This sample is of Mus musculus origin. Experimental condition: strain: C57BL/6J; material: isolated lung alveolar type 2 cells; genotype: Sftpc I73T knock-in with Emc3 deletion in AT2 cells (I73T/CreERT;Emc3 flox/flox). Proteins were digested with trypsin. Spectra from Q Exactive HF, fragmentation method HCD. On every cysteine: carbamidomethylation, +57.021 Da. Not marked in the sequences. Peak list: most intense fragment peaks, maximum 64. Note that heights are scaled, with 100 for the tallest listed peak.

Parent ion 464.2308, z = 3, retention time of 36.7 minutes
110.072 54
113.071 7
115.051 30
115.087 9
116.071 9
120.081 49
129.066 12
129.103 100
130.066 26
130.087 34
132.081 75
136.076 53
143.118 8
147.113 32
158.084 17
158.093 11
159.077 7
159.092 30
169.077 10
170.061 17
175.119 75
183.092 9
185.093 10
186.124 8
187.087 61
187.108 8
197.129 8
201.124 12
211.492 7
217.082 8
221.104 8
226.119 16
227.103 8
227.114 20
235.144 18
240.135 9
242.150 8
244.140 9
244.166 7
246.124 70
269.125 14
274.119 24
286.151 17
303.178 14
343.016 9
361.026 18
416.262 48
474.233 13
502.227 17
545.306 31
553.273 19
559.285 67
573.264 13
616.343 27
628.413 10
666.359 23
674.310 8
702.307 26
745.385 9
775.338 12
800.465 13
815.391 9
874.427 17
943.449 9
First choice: SWSREEAELQR, confident
Modified residues: none | Chemical formula: C58H91N19O21 | Theoretical neutral mass: 1389.6637 Da | Error: +4.9 ppm | Matched intensity: 33% | Backbone bonds with an ion: 8 of 10 | Precursor neutral mass: 1389.671 Da
Peak identities: 175.119 = y1; 303.178 = y2; 416.262 = y3; 545.306 = y4; 616.343 = y5; 745.385 = y6; 874.427 = y7; 559.285 = y9++; 274.119 = b2; 775.338 = b6; 158.093 = y1-NH3; 286.151 = y2-NH3; 246.124 = a2; 502.227 = int. SREE; 159.092 = imm W